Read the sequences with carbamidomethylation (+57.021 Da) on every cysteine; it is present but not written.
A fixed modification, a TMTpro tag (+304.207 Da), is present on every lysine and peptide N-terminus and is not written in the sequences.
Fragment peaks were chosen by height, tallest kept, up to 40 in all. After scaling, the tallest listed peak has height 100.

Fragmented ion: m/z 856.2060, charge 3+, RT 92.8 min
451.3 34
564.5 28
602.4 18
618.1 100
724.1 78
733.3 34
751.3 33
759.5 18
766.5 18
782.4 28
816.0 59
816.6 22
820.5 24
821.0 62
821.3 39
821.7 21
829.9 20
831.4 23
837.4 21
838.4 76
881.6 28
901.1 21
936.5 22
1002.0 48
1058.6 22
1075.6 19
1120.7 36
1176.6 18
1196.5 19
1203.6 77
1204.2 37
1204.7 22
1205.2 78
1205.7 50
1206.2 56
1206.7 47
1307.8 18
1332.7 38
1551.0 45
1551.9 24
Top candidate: LLASLKPDAIVASDLK
Confidence: high
Precursor mass error: +1.3 ppm
Share of listed intensity explained: 41%
Protein: Putative, related to broad specificity phosphatase (KY5_2698c, A0A291Q871)
Residues: 46-61
Neutral mass: 2565.596 Da
Order taken from the database: L2-A3, S4-K6, P7-D8, S13-D14
Marked peaks: 451.3 (y1), 564.5 (y2), 602.4 (b3), 618.1 (b6^2 or y9^2), 724.1 (b8^2), 759.5 (b9^2), 766.5 (y4), 816.0 (b10^2), 820.5 (y5-NH3), 837.4 (y5), 901.1 (b12^2), 936.5 (y6), 1002.0 (b14^2), 1058.6 (b15^2), 1075.6 (y15^2), 1120.7 (y8), 1332.7 (y10)

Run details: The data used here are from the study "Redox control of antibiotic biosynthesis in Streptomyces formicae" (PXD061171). The sample was sourced from Streptomyces formicae. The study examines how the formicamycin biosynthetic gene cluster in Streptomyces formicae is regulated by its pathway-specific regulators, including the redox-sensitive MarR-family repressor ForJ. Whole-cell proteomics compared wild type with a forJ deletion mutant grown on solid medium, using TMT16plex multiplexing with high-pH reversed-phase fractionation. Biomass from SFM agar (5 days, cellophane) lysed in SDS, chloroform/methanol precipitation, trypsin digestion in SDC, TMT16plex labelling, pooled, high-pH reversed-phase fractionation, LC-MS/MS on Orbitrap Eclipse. Conditions of this sample: material: whole-cell biomass; medium: SFM agar; time: 5 days growth. The digestion used trypsin. Spectra were acquired by CID fragmentation; the instrument was Orbitrap Eclipse. Fragment masses are of low resolution, good to about 0.5 m/z.